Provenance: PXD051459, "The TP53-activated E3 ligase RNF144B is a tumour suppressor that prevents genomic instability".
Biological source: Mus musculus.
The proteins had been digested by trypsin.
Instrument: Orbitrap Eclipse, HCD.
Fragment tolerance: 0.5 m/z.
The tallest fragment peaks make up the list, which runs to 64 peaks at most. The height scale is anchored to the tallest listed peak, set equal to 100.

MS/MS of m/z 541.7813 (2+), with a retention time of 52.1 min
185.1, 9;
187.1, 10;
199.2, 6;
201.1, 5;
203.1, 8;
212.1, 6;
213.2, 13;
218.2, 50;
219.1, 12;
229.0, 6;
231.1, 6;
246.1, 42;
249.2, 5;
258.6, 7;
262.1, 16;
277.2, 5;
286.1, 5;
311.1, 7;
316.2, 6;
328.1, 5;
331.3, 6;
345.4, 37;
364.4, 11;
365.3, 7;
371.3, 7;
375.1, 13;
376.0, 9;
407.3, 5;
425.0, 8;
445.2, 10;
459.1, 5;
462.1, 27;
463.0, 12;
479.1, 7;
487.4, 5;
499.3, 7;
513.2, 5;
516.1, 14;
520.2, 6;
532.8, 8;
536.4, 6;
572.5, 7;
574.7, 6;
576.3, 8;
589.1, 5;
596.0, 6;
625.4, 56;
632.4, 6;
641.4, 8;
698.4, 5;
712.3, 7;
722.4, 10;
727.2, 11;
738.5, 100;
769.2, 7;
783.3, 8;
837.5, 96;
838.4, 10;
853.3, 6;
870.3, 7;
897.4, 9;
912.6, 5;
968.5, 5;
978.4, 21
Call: NMVIYSIDK - 99%
Modified residues: none; Mass error: +0.2 ppm; Bond coverage: 7 of 8; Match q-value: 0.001; Protein's organism: Mus musculus; Precursor neutral mass: 1081.548 Da
Annotated peaks:
185.1, 9 (unknown);
187.1, 10 (unknown);
199.2, 6 (unknown);
201.1, 5 (unknown);
203.1, 8 (unknown);
212.1, 6 (unknown);
213.2, 13 (unknown);
218.2, 50 (a2);
219.1, 12 (unknown);
229.0, 6 (b2-NH3);
231.1, 6 (unknown);
246.1, 42 (b2);
249.2, 5 (unknown);
258.6, 7 (unknown);
262.1, 16 (y2);
277.2, 5 (unknown);
286.1, 5 (unknown);
311.1, 7 (unknown);
316.2, 6 (unknown);
328.1, 5 (b3-NH3);
331.3, 6 (unknown);
345.4, 37 (b3);
364.4, 11 (unknown);
365.3, 7 (unknown);
371.3, 7 (unknown);
375.1, 13 (y3);
376.0, 9 (unknown);
407.3, 5 (unknown);
425.0, 8 (unknown);
445.2, 10 (y4-NH3);
459.1, 5 (unknown);
462.1, 27 (y4);
463.0, 12 (unknown);
479.1, 7 (unknown);
487.4, 5 (unknown);
499.3, 7 (unknown);
513.2, 5 (unknown);
516.1, 14 (unknown);
520.2, 6 (unknown);
532.8, 8 (precursor-H2O^2);
536.4, 6 (unknown);
572.5, 7 (unknown);
574.7, 6 (unknown);
576.3, 8 (unknown);
589.1, 5 (unknown);
596.0, 6 (unknown);
625.4, 56 (y5);
632.4, 6 (unknown);
641.4, 8 (unknown);
698.4, 5 (unknown);
712.3, 7 (unknown);
722.4, 10 (unknown);
727.2, 11 (unknown);
738.5, 100 (y6);
769.2, 7 (unknown);
783.3, 8 (unknown);
837.5, 96 (y7);
838.4, 10 (y7+i);
853.3, 6 (unknown);
870.3, 7 (unknown);
897.4, 9 (unknown);
912.6, 5 (unknown);
968.5, 5 (y8);
978.4, 21 (unknown)